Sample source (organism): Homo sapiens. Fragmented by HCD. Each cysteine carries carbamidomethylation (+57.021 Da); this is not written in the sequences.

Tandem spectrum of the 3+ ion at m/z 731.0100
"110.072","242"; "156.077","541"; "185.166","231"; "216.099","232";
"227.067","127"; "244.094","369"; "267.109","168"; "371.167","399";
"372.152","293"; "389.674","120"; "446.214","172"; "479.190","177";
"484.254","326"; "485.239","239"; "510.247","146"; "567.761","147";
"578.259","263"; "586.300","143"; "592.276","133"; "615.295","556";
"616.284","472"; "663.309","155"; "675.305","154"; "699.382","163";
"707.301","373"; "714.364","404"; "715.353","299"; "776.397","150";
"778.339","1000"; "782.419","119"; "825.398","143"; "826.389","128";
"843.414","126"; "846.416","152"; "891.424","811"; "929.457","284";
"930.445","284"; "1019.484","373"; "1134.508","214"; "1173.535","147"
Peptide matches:
* DPEHVEALQDQSQVMLSQH: firm, 99%
Chemical formula: C91H143N27O34S; Precursor mass error: +3.2 ppm; Bonds covered: 14 of 18; Protein: Photoreceptor-specific nuclear receptor (NR2E3, Q9Y5X4); Location: 338-356; Protein's organism: Homo sapiens; Stretches of unproven order: D1-H4, S17-Q18
Fragment assignments: 110.072: imm. H, 156.077: y1, 216.099: int. QS, 244.094: int. QD, 267.109: y2-NH3, 371.167: y3, 372.152: int. QDQ, 389.674: b7++, 446.214: b8++, 479.190: b4, 484.254: y4, 485.239: int. LQDQ, 510.247: b9++, 567.761: b10++, 578.259: b5, 592.276: int. PEHVE, 615.295: y5, 663.309: int. PEHVEA, 675.305: b12++, 707.301: b6, 714.364: y6, 778.339: b7, 825.398: y7-NH3, 891.424: b8, 929.457: y8, 1019.484: b9, 1134.508: b10